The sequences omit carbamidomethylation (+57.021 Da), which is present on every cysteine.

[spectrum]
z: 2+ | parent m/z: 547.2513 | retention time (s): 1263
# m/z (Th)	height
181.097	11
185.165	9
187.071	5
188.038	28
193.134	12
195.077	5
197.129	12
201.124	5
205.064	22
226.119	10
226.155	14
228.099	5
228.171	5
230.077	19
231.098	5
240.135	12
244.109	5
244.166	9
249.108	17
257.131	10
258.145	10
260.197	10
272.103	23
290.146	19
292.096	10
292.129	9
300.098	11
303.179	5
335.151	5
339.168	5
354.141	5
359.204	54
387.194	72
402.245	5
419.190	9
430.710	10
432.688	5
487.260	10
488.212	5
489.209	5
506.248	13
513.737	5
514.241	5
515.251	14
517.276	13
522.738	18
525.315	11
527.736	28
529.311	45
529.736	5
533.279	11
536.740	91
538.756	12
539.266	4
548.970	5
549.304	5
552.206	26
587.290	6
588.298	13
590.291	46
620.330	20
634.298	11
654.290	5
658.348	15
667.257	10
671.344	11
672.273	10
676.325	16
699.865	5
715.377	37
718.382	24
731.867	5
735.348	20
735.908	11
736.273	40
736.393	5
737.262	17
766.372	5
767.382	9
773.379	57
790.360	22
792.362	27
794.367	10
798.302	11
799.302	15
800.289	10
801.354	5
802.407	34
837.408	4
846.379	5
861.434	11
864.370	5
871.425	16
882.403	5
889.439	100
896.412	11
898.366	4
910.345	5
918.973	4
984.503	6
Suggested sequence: GM(ox)SSGEGLPSR
Probability: 99%
Competing matches: -
Formula: C42H72N14O18S | Monoisotopic mass: 1092.4870 Da | Intensity explained: 23%
Identified fragments:
mz,ion
359.204,y3
529.311,y5
658.348,y6
715.377,y7
802.407,y8
889.439,y9
205.064,b2
292.096,b3
871.425,y9-H2O
228.099,b3-CH4SO
515.251,prec-CH4SO++

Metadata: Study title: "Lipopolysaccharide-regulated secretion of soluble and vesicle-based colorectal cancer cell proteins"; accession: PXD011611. The origin of the sample is Homo sapiens. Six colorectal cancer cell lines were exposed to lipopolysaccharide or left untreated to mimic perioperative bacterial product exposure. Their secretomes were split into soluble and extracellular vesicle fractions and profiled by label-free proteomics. Sample details: health: colorectal cancer. Proteins were digested with trypsin. The peptide ions were fragmented by HCD; the mass spectrometer was Q Exactive.